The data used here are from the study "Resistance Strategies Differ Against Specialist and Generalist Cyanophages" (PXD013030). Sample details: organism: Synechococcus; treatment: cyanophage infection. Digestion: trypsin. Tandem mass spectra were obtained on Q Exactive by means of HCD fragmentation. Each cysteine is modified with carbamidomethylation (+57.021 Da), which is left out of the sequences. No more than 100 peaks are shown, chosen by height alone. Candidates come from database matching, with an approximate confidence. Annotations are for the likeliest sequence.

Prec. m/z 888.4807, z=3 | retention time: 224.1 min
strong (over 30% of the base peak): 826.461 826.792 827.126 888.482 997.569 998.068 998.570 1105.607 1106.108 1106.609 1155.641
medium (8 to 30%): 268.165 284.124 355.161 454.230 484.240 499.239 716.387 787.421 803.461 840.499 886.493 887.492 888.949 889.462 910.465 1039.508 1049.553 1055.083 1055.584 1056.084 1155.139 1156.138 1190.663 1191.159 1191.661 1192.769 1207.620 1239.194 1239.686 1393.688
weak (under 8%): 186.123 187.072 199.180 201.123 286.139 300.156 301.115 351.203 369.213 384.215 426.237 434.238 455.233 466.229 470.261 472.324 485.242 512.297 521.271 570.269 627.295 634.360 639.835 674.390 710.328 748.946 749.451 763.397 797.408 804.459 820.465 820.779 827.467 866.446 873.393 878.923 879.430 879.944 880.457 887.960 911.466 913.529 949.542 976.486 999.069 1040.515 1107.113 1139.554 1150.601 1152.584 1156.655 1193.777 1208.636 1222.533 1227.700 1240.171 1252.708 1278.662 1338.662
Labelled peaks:
187.07 b2
268.17 int PAV
284.12 b3
355.16 b4
369.21 int PAVT
426.24 a5
454.23 b5
455.23 b5 M+1
472.32 y4
484.24 int PAVTD
485.24 int PAVTD M+1
674.39 y6
748.95 y13(2+)
749.45 y13(2+) M+1
826.46 y23(3+)
826.79 y23(3+) M+1
827.13 y23(3+) M+2
827.47 y23(3+) M+3
888.48 parent(3+)
913.53 y16(2+)
997.57 y18(2+)
998.07 y18(2+) M+1
998.57 y18(2+) M+2
999.07 y18(2+) M+3
1055.08 y19(2+)
1055.58 y19(2+) M+1
1056.08 y19(2+) M+2
1105.61 y20(2+)
1106.11 y20(2+) M+1
1106.61 y20(2+) M+2
1107.11 y20(2+) M+3
1155.14 y21(2+)
1155.64 y21(2+) M+1
1156.14 y21(2+) M+2
1190.66 y22(2+)
1191.16 y22(2+) M+1
1191.66 y22(2+) M+2
1227.70 y11
1239.19 y23(2+)
1239.69 y23(2+) M+1
First choice: GEPAVTDPATLDRLPTLLESDLLAR 99%
Modified residues: none
Calculated monoisotopic mass: 2662.4178 Da
Precursor error: +0.9 ppm
Cleavages seen: 11 of 24
Observed mass: 2662.420 Da
Stretches of unproven order: G1-E2, P8-A9, T10-D12, R13-L14, P15-E19, S20-D21, L22-R25